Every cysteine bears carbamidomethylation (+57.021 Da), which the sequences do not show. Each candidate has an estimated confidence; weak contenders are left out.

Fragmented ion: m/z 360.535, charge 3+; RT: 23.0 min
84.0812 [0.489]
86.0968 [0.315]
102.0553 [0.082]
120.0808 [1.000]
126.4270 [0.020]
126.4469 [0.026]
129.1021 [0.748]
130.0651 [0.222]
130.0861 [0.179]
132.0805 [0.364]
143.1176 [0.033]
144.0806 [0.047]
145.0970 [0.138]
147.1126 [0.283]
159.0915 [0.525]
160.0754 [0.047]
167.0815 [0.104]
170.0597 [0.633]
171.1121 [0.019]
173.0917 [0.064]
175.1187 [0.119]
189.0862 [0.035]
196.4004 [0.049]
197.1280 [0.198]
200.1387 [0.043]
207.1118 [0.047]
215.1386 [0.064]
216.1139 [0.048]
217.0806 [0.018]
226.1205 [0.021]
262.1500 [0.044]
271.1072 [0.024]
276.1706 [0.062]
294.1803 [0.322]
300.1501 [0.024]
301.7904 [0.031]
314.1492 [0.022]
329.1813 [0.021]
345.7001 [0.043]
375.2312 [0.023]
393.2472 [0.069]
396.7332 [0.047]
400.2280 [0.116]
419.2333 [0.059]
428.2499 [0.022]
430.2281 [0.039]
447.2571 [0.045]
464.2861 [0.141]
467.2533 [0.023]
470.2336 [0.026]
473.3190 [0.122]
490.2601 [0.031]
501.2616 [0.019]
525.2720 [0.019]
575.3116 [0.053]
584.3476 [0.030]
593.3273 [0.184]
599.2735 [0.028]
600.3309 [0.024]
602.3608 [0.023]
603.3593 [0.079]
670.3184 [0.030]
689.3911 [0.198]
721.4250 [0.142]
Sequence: WTAKEAVFK, 99%
Chemical formula: C52H78N12O13; Matched intensity: 61%; Neutral mass: 1078.583 Da; Order taken from the database: none
Fragment annotation: K-NH3 immonium = 84.0812; E immonium = 102.0553; F immonium = 120.0808; y1-H2O = 129.1021; y1-NH3 = 130.0861; int AV-CO = 143.1176; int TA-CO = 145.0970; y1 = 147.1126; W immonium = 159.0915; int AV = 171.1121; int TA = 173.0917; y3 2+ = 197.1280; int AK = 200.1387; y2-H2O = 276.1706; y2 = 294.1803; int AKE = 329.1813; y3 = 393.2472; y7 2+ = 396.7332; int KEAV = 428.2499; int TAKE = 430.2281; y8 2+ = 447.2571; y4 = 464.2861; b4-NH3 = 470.2336; y5-H2O = 575.3116; y5 = 593.3273; b6-NH3 = 670.3184; y6 = 721.4250

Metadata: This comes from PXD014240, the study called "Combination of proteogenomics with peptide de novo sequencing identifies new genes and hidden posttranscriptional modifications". Material from Sordaria macrospora was analysed. The sample: strain: R19027 (wild type); genotype: wild type; genome: PRJNA391581; material: mycelium; time: 7 days; medium: BMM liquid medium; method: trypsin digestion, pH 8. Protein digestion was performed with trypsin.